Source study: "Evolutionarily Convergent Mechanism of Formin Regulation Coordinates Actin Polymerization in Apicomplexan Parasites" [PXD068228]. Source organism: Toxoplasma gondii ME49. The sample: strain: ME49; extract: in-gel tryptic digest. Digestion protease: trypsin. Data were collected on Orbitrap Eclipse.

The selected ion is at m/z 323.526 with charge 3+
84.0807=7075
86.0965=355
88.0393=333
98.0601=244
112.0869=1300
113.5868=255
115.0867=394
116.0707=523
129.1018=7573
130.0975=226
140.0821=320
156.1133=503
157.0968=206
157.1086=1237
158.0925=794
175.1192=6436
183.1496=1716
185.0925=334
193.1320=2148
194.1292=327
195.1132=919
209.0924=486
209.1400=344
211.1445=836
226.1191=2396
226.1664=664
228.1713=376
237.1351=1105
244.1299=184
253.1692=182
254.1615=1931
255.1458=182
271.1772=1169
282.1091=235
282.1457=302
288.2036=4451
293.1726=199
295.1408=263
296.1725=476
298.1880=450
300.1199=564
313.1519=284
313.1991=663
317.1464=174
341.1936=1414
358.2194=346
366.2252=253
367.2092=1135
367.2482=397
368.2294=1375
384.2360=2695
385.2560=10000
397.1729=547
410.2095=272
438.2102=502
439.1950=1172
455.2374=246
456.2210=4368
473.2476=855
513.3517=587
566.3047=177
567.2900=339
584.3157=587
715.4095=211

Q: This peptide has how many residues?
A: Peptide length = 8 residues.

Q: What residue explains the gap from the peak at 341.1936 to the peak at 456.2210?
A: Peak-to-peak difference 115.0274; matches aspartate (D), residue mass 115.0269.

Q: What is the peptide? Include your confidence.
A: RPSDKPLR
Reliability: secure, 99%
Not ruled out: none close

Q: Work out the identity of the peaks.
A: y_3 = 385.2560 | imm. K-NH3 = 84.0807 | y_1 = 175.1192 | y_2 = 288.2036 | b_4 = 456.2210 | y_3++ = 193.1320 | b_2 = 254.1615 | int(PL-CO) = 183.1496 | b_3 = 341.1936 | y_3-NH3 = 368.2294 | imm. R-NH3 = 112.0869 | y_1-H2O = 157.1086 | b_4-NH3 = 439.1950 | y_2-NH3 = 271.1772 | b_2-NH3 = 237.1351 | int(PL) = 211.1445 | y_1-NH3 = 158.0925 | a_2 = 226.1664 | a_3 = 313.1991 | b_5 = 584.3157 | y_4 = 513.3517 | int(PSD) = 300.1199 | b_4-H2O = 438.2102 | y_3-H2O = 367.2482 | imm. L/I = 86.0965 | b_5-NH3 = 567.2900 | int(PS) = 185.0925 | imm. D = 88.0393 | int(PSD-H2O) = 282.1091 | y_6 = 715.4095 | int(PS-CO) = 157.0968 | int(DK) = 244.1299 | b_5-H2O = 566.3047

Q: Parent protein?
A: Elongation factor 1-alpha (TGME49_286420, A0A125YKL3), residues 226 to 233.

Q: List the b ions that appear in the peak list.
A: b2, b3, b4 and b5.

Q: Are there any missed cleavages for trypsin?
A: No missed sites.